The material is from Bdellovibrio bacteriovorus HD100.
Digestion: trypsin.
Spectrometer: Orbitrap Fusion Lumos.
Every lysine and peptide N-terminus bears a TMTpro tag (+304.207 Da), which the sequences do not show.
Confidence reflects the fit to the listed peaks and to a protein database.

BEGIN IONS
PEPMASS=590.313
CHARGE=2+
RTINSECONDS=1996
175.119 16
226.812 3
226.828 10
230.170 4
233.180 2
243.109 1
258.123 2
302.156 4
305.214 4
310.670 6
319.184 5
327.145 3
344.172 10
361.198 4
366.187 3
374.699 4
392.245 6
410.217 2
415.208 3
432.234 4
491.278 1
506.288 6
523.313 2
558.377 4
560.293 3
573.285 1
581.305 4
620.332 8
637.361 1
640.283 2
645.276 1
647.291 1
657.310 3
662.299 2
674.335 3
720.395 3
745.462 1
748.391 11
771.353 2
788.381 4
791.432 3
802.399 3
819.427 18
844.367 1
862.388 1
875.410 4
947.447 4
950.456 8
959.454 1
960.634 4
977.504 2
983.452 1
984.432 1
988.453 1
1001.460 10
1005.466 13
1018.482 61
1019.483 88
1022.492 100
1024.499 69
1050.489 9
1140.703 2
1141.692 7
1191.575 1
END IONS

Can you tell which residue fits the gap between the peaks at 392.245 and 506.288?
The observed gap, 114.043, agrees with the residue mass of asparagine (N), 114.043.

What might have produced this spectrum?
SNNQAWR (confidence 0.99)

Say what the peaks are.
mz,ion
175.119,y1
305.214,cleaved tag
344.172,y2-NH3
361.198,y2
392.245,b1
415.208,y3-NH3
432.234,y3
506.288,b2
560.293,y4
581.305,precursor-H2O²⁺
620.332,b3
657.310,y5-NH3
674.335,y5
720.395,a4
748.391,b4
771.353,y6-NH3
788.381,y6
791.432,a5
802.399,b5-NH3
819.427,b5